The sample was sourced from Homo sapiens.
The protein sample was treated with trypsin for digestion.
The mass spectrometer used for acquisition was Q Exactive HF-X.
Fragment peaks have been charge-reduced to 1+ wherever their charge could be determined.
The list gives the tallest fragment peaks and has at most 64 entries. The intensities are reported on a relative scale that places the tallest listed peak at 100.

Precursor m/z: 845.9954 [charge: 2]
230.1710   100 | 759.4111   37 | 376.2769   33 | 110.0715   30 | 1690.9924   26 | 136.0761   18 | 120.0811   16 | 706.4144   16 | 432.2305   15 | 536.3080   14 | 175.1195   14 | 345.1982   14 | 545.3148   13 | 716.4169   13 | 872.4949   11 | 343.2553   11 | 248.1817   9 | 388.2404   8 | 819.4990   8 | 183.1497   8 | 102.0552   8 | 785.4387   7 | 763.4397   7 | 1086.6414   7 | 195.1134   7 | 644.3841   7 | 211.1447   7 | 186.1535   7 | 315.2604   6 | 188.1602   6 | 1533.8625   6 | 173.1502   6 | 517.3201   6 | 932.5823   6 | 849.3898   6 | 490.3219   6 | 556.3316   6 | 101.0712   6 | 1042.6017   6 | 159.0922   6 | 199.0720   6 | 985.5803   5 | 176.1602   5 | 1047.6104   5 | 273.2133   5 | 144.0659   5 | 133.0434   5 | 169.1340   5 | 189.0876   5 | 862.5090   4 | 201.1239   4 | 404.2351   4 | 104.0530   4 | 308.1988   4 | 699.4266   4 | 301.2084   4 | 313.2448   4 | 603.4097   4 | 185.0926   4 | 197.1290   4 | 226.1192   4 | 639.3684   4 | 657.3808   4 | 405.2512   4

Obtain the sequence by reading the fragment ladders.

Converting the precursor at m/z 845.9954 (2+) to neutral mass gives 1689.976 Da.

From the C-terminus, the y series, with water plus one proton (19.018) as its origin:
y1 376.2769: +357.2591 = K(+229.16)
y2 536.3080: +160.0311 = C(+57.02)
y4 706.4144: +170.1064 = a gap, perhaps A + V, or G + L/I
y5 819.4990: +113.0846 = L/I
y6 932.5823: +113.0833 = L/I
y7 1047.6104: +115.0281 = D
Gap from the last y ion to MH+: 643.37 = a gap that this step does not resolve

b series read N-terminus first; origin at a proton (1.007):
b1 345.1982: +344.1909 = D with the terminal +229.16
b2 432.2305: +87.0323 = S
b3 545.3148: +113.0843 = L/I
b4 644.3841: +99.0693 = V
b5 759.4111: +115.0270 = D
b6 872.4949: +113.0838 = L/I
b7 985.5803: +113.0854 = L/I
b8 1042.6017: +57.0214 = G
From the end of the b ladder to the whole peptide (MH+, less water): 630.37 = a gap that this step does not resolve

Between the cleavages of b 1042.6017 and y 536.3080, by the precursor mass: 113.08 = L/I

We match the spectrum to (+229.16)-DSLVDIIGIC(+57.02)K(+229.16), calculated mass 1689.974 Da. These steps cannot tell L from I.

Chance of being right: 99%
Identified fragments:
immonium C(cam) 133.0434
whole tag 230.1710
b1 345.1982
y1 376.2769
a2 404.2351
b2 432.2305
a3 517.3201
y2 536.3080
b3 545.3148
b4 644.3841
y4 706.4144
b5 759.4111
y5 819.4990
b6 872.4949
y6 932.5823
b7 985.5803
b8 1042.6017
y7 1047.6104
prec 1690.9924